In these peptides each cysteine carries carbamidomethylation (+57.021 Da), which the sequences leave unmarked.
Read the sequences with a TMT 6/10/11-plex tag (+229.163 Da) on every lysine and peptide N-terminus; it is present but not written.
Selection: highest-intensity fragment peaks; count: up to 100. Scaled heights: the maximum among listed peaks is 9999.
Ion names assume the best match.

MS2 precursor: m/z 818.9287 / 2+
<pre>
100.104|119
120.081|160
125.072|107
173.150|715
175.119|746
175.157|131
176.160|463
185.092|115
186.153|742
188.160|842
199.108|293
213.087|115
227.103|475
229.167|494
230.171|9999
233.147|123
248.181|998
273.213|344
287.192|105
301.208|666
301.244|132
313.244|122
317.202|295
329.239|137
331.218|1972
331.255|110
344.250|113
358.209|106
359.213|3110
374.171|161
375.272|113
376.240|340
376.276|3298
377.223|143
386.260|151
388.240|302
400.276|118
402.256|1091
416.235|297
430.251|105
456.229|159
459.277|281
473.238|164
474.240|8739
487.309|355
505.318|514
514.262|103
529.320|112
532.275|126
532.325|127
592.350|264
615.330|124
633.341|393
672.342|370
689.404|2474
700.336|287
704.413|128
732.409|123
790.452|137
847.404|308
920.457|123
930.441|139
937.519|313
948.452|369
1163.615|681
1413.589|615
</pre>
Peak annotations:
- 376.28: y1 +K
- 505.32: y2 +E
- 592.35: y3 +S
- 689.40: y4 +P
- 790.45: y5 +T
- 937.52: y6 +F
- 1163.62: y8 +PE
- 359.21: b1 +E
- 474.24: b2 +D
- 700.34: b4 +PE
- 847.40: b5 +F
- 948.45: b6 +T
- 487.31: y2-H2O
- 456.23: b2-H2O
- 930.44: b6-H2O
- 331.22: a1
- 672.34: a4
- 920.46: a6
- 185.09: PS internal
- 199.11: TP internal
- 213.09: DP internal
- 227.10: PE internal
- 374.17: PEF internal
- 120.08: Imm-F
- 230.17: whole tag
Call: EDPEFTPSEK
Certainty: 99%
Modified residues: only the fixed ones | Molecular formula: C67[13C]8H115N13[15N]2O25 | Precursor mass error: +1.9 ppm | Backbone bonds with an ion: 8 of 9 | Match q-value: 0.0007 | Residues whose order the peaks leave open: P3-E4

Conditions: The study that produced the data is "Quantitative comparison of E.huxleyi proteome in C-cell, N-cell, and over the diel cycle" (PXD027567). Material from Emiliania huxleyi was analysed. The peptides result from digestion with trypsin. Fragment spectra were generated by HCD and measured on Q Exactive HF.